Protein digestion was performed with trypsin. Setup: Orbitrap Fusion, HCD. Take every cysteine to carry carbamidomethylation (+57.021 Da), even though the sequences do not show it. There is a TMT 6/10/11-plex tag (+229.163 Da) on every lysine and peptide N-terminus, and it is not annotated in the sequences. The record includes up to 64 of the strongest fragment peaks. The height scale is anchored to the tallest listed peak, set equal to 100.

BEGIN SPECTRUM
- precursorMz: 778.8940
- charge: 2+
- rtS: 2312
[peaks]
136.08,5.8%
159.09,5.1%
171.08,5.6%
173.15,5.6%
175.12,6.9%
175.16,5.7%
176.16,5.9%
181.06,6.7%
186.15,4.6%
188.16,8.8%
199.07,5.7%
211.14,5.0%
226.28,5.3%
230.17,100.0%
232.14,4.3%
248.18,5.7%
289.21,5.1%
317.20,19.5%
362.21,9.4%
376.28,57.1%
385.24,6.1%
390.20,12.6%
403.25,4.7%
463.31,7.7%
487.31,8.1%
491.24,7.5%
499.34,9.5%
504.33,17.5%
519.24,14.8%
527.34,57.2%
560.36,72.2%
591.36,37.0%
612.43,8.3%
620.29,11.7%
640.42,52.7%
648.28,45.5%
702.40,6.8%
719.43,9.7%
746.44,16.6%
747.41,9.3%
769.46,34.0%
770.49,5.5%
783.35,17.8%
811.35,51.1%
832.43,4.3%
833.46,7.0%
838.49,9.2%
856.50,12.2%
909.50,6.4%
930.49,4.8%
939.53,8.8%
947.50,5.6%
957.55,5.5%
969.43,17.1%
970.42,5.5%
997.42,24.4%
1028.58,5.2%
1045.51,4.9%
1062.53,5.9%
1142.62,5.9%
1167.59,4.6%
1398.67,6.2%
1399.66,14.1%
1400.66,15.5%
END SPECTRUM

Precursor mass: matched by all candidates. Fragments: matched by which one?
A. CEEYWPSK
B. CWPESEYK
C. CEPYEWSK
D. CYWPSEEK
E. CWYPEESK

Choose A, CEEYWPSK. Matched b and y ions by option: 11 for A, 3 for B, 5 for C, 3 for D and 4 for E.

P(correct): 0.99
Interpreted peaks: {"376.28": "y1", "463.31": "y2", "560.36": "y3", "746.44": "y4", "909.50": "y5", "1167.59": "y7", "390.20": "b1", "519.24": "b2", "648.28": "b3", "811.35": "b4", "997.42": "b5", "362.21": "a1", "620.29": "a3", "783.35": "a4", "969.43": "a5", "136.08": "imm Y", "159.09": "imm W", "230.17": "tag ion"}